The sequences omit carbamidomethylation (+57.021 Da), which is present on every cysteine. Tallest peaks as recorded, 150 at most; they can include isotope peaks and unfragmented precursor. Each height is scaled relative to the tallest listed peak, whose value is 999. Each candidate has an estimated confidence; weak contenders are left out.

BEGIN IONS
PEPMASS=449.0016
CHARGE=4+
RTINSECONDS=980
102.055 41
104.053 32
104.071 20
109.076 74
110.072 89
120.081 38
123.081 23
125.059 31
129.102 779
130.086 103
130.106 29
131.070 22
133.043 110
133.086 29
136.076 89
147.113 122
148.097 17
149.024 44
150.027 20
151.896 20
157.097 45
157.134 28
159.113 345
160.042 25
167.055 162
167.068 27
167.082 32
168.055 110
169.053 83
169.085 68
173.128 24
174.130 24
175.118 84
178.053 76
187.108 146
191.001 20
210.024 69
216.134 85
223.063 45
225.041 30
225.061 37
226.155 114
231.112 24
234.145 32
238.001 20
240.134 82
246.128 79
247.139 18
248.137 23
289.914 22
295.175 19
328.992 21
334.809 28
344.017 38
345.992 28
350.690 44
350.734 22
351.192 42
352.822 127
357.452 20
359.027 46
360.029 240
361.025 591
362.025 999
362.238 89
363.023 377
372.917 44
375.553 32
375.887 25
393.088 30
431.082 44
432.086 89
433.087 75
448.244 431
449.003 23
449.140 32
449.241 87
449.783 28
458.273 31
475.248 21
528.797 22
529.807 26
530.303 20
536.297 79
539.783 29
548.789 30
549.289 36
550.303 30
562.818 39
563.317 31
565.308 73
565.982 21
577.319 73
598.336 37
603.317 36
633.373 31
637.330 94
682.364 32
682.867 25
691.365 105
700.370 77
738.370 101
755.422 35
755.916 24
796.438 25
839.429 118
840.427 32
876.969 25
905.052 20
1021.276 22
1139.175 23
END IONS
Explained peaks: 102.055 Imm-E, 104.053 Imm-M, 129.102 y(1)-H2O, 130.086 y(1)-NH3, 130.106 y(1)-H2O iso1, 147.113 y(1), 159.113 a(2), 187.108 b(2), 247.139 y(4)^2+, 362.238 y(3), 449.003 prec^4+, 536.297 y(15)^3+, 539.783 y(10)-H2O^2+, 548.789 y(10)^2+, 549.289 y(10)^2+ iso1, 550.303 y(5), 565.308 y(16)^3+, 637.330 y(6), 682.364 y(13)-H2O^2+, 682.867 y(13)-H2O^2+ iso1, 691.365 y(13)^2+, 738.370 y(7), 755.422 y(14)^2+, 839.429 y(8), 840.427 y(8) iso1
ID: VSPKSVVEKTTSGMSKK
Est. probability: 99%
Lower-ranked matches: none close
PTMs: none
Chemical formula: C76H137N21O26S
Theoretical neutral mass: 1791.9764 Da
Explained intensity: 29%
Organism: Homo sapiens
Order not fixed by the main ion series: S5-V7, E8-K9, S15-K16

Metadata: Biological source: Homo sapiens. Conditions of this sample: material: ejaculated spermatozoa. Digested with trypsin. MS/MS fragmentation: HCD.